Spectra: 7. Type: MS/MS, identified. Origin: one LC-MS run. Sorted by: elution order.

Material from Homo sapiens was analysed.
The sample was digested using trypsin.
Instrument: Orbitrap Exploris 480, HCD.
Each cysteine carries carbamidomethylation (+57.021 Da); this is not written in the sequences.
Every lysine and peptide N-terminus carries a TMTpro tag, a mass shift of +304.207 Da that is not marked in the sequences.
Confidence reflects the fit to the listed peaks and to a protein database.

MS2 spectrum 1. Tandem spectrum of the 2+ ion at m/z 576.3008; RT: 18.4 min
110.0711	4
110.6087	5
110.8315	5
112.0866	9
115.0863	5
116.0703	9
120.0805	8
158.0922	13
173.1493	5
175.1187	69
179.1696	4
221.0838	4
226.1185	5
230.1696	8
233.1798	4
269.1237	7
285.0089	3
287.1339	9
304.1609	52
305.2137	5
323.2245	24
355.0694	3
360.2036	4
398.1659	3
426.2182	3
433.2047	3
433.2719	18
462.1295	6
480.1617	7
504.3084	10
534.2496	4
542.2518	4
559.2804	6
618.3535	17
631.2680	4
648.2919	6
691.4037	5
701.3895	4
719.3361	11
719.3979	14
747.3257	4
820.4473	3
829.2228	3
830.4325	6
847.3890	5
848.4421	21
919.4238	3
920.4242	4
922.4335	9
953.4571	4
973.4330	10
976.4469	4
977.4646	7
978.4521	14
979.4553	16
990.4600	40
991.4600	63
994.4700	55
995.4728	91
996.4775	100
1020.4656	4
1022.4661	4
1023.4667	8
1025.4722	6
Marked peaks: 175.1187 y1, 304.1609 y2, 848.4421 b5, 433.2719 b1, 618.3535 b3, 719.3979 b4, 158.0922 y1-NH3, 719.3361 y6, 504.3084 b2, 112.0866 imm. R-NH3, 287.1339 y2-NH3, 648.2919 y5, 830.4325 b5-H2O, 305.2137 intact tag, 691.4037 a4, 701.3895 b4-H2O, 534.2496 y4, 631.2680 y5-NH3, 820.4473 a5, 433.2047 y3
Proposed peptide: QANTEER (99%)

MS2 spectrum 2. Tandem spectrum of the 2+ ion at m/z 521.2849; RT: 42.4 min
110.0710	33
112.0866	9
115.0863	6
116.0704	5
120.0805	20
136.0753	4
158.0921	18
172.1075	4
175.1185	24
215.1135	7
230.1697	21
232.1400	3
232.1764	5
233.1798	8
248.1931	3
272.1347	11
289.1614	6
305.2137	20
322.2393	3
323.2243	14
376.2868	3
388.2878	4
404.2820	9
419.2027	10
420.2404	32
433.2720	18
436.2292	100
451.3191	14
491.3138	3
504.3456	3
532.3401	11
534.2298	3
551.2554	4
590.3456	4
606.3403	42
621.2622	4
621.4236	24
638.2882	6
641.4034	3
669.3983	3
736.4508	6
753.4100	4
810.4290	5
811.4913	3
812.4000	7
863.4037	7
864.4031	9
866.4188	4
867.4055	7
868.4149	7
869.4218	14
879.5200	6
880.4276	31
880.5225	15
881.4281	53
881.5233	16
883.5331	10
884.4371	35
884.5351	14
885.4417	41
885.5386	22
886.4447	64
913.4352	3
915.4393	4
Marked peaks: 436.2292 y4, 606.3403 b3, 175.1185 y1, 120.0805 imm. F, 305.2137 intact tag, 158.0921 y1-NH3, 272.1347 y3-NH3, 419.2027 y4-NH3, 112.0866 imm. R-NH3, 404.2820 b1, 215.1135 y2-NH3, 638.2882 y6, 289.1614 y3, 810.4290 b5, 753.4100 b4, 621.2622 y6-NH3, 551.2554 y5, 376.2868 a1, 491.3138 b2, 534.2298 y5-NH3, 232.1400 y2
Proposed peptide: VSDFGGR (99%)

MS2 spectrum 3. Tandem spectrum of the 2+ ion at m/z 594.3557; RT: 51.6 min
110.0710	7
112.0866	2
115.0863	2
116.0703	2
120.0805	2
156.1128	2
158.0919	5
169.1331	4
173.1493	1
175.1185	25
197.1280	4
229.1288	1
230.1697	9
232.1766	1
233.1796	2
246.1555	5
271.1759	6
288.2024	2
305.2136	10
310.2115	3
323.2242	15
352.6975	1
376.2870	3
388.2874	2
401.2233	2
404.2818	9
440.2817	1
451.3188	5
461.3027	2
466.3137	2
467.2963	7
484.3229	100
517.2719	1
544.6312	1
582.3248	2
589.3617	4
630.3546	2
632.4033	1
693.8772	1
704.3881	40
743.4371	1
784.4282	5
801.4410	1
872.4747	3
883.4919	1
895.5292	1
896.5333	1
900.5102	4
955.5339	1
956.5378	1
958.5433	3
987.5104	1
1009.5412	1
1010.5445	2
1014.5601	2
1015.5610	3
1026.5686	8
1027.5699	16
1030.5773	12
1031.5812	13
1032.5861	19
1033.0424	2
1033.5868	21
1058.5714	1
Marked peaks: 484.3229 y4, 704.3881 b4, 175.1185 y1, 305.2136 intact tag, 404.2818 b1, 467.2963 y4-NH3, 271.1759 y2-NH3, 784.4282 y7, 158.0919 y1-NH3, 900.5102 b6, 589.3617 b3, 197.1280 int PV, 169.1331 int PV-CO, 376.2870 a1, 310.2115 int PVL, 461.3027 b2, 112.0866 imm. R-NH3, 582.3248 y5-NH3, 288.2024 y2, 466.3137 y4-H2O, 801.4410 b5
Proposed peptide: VGQDPVLR (99%)

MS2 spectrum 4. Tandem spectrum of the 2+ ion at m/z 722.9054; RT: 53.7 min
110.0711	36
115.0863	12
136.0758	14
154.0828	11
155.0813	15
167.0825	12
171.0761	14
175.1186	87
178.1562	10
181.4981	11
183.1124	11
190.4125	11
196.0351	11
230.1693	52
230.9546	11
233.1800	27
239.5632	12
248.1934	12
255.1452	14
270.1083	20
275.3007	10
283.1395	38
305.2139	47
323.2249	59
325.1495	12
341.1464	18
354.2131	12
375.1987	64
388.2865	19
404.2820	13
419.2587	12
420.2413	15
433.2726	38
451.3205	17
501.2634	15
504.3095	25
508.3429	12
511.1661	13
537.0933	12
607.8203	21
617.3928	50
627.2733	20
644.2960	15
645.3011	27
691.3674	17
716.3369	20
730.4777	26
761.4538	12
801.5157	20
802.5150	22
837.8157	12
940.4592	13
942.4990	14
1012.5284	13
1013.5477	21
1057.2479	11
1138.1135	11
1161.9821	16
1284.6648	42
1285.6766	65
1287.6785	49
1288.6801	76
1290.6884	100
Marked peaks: 175.1186 y1, 375.1987 y3, 617.3928 b3, 305.2139 intact tag, 433.2726 b1, 730.4777 b4, 504.3095 b2, 801.5157 b5, 627.2733 y6-NH3, 270.1083 int PGD, 341.1464 int APGD, 644.2960 y6
Proposed peptide: QALIAPGDAER (99%)

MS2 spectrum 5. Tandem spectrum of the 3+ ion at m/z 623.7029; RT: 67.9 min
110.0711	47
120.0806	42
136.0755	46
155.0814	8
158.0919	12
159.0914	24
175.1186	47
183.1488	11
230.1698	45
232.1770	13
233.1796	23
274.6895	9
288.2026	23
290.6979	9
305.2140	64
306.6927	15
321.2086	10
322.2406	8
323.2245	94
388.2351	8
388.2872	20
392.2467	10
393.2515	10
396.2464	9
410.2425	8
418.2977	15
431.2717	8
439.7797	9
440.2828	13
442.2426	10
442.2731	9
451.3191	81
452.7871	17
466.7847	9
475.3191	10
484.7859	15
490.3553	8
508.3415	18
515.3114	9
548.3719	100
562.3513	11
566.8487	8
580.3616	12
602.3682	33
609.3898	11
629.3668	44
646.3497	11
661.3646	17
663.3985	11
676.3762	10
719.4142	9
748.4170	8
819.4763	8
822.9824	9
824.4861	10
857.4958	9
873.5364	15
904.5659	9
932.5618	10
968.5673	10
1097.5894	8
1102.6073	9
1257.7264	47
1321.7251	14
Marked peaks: 548.3719 y2, 451.3191 y1, 305.2140 intact tag, 1257.7264 b8-CH4SO, 120.0806 imm. F, 602.3682 precursor-CH4SO 3+, 661.3646 b8 2+, 873.5364 y5, 1321.7251 b8, 663.3985 y3, 932.5618 b5-CH4SO, 442.2426 b4 2+, 274.6895 y2 2+, 719.4142 b3-NH3, 819.4763 b4-CH4SO
Proposed peptide: RFQM(ox)IPLDPK (90%)

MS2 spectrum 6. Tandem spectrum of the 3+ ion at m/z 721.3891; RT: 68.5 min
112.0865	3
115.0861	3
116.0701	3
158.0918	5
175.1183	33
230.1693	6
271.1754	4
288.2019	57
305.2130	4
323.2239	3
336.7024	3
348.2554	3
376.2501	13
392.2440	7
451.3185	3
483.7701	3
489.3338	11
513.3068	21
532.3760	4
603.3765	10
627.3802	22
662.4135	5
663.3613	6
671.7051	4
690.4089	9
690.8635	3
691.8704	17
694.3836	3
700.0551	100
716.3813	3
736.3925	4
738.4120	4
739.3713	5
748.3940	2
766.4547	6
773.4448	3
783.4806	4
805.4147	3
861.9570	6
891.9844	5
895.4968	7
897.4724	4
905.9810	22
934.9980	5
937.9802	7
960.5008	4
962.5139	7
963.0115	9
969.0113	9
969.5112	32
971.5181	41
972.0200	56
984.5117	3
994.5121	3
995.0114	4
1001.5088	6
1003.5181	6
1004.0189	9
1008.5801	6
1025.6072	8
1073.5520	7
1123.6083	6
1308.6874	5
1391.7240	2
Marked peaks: 700.0551 precursor-CH4SO 3+, 288.2019 y2, 175.1183 y1, 627.3802 y5, 513.3068 y8 2+, 376.2501 b1, 489.3338 b2, 603.3765 b3, 690.4089 b4, 1025.6072 y8, 392.2440 y6 2+, 1073.5520 b8-CH4SO, 895.4968 y7-NH3, 937.9802 b14 2+, 1123.6083 y9-NH3, 766.4547 y6-NH3, 663.3613 y11 2+, 1008.5801 y8-NH3, 662.4135 a4, 158.0918 y1-NH3, 1308.6874 y11-NH3, 305.2130 intact tag, 783.4806 y6, 271.1754 y2-NH3, 348.2554 a1, 773.4448 b5-CH4SO, 112.0865 imm. R-NH3
Proposed peptide: ALNSM(ox)GQDLERPLELR (99%)

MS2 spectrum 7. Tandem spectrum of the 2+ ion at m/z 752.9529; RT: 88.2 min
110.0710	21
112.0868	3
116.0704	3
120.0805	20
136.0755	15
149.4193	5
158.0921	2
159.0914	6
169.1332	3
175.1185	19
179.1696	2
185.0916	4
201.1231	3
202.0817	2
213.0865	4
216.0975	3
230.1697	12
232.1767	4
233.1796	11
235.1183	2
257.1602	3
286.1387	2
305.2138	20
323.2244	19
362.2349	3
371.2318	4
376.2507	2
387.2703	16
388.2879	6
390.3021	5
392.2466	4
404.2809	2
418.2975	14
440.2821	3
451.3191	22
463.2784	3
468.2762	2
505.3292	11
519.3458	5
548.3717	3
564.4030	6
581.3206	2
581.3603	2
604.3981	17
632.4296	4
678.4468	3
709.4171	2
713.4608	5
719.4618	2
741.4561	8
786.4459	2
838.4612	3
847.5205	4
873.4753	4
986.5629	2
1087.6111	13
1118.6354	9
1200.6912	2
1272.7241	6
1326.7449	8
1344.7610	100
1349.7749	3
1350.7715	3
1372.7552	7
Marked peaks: 305.2138 intact tag, 175.1185 y1, 387.2703 y3, 418.2975 b1, 1087.6111 y10, 1118.6354 b8, 519.3458 b2, 390.3021 a1, 873.4753 y8, 632.4296 b3, 847.5205 b5, 112.0868 imm. R-NH3, 719.4618 b4, 158.0921 y1-NH3, 786.4459 y7, 986.5629 y9
Proposed peptide: ITLSQVGDVLR (99%)